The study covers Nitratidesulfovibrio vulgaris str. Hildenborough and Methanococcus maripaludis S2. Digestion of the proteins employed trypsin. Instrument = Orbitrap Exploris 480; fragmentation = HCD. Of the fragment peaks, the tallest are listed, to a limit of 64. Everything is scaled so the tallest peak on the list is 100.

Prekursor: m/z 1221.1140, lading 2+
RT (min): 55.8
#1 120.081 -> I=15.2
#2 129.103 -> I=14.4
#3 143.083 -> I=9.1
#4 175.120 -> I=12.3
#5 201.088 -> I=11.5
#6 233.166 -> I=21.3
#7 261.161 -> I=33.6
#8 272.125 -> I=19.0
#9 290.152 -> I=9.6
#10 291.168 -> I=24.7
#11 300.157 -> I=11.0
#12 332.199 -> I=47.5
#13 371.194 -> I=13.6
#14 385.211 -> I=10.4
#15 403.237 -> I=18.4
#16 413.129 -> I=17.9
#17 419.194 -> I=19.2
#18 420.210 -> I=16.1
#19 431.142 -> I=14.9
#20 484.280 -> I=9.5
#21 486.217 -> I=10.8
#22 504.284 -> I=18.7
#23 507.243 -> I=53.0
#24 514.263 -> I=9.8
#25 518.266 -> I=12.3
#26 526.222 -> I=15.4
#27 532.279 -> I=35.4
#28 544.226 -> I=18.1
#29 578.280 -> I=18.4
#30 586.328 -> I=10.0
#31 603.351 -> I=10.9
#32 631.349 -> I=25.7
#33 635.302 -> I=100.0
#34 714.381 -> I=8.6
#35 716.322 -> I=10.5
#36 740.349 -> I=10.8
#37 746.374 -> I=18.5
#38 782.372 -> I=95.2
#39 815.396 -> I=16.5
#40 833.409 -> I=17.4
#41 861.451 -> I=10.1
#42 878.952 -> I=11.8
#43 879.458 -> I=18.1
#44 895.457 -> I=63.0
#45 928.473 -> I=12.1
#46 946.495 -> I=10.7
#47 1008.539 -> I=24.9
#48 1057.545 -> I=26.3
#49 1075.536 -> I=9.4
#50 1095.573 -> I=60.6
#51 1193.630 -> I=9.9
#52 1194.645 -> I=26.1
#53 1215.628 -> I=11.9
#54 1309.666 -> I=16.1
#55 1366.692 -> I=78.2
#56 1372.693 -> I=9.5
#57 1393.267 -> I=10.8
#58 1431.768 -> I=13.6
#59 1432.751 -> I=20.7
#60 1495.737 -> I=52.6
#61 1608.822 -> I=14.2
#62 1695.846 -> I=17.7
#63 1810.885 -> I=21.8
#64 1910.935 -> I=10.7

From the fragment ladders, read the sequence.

Given a precursor m/z of 1221.1140 and a charge of 2+, the neutral mass equals 2440.213 Da.

In the y series, reading runs from the C-terminus and begins at water plus a proton (19.018):
y 291.168: +272.150 = unidentified residues
y 420.210: +129.042 = E
y 507.243: +87.033 = S
y 578.280: +71.037 = A
y 635.302: +57.022 = G
y 782.372: +147.070 = F
y 895.457: +113.085 = L/I
y 1008.539: +113.082 = L/I
y 1095.573: +87.034 = S
y 1194.645: +99.072 = V
y 1309.666: +115.021 = D
y 1366.692: +57.026 = G
y 1495.737: +129.045 = E
y 1608.822: +113.085 = L/I
y 1695.846: +87.024 = S
y 1810.885: +115.039 = D
How far from the last y ion to MH+? 630.34 = unidentified residues

The b series is read from the N-terminus and starts from a proton (1.007):
b2 261.161: +260.154 = perhaps F + L/I (order unknown)
b3 332.199: +71.038 = A
b4 403.237: +71.038 = A
b5 532.279: +129.042 = E
b6 631.349: +99.070 = V
b7 746.374: +115.025 = D
b8 833.409: +87.035 = S
b9 946.495: +113.086 = L/I
b10 1075.536: +129.041 = E

Combined: {260.154}AAEVDSLEGDVSLLFGASE{272.150}. These steps give only the mass of each gap. Each L may be isoleucine.

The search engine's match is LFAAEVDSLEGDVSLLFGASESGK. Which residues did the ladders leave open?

Gap 260.154 -> LF (260.152)
Gap 272.150 -> SGK (272.148)
Total: 2440.201 Da calculated, 2440.213 Da from the precursor.

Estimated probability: 99%
Fragment assignments: 635.302 -> y7+ | 782.372 -> y8+ | 1366.692 -> y14+ | 895.457 -> y9+ | 1095.573 -> y11+ | 507.243 -> y5+ | 1495.737 -> y15+ | 332.199 -> b3+ | 532.279 -> b5+ | 261.161 -> b2+ | 1194.645 -> y12+ | 631.349 -> b6+ | 1008.539 -> y10+ | 291.168 -> y3+ | 1810.885 -> y18+ | 233.166 -> a2+ | 419.194 -> int. FAAE | 272.125 -> int. AAE | 504.284 -> a5+ | 746.374 -> b7+ | 578.280 -> y6+ | 403.237 -> b4+ | 1695.846 -> y17+ | 833.409 -> b8+ | 815.396 -> b8-H2O+ | 420.210 -> y4+ | 1309.666 -> y13+ | 120.081 -> Imm-F | 129.103 -> y1-H2O+ | 1608.822 -> y16+ | 371.194 -> int. AAEV | 928.473 -> b9-H2O+ | 201.088 -> int. AE | 300.157 -> int. AEV | 603.351 -> a6+ | 946.495 -> b9+ | 514.263 -> b5-H2O+ | 290.152 -> int. FAA | 1075.536 -> b10+ | 143.083 -> int. AA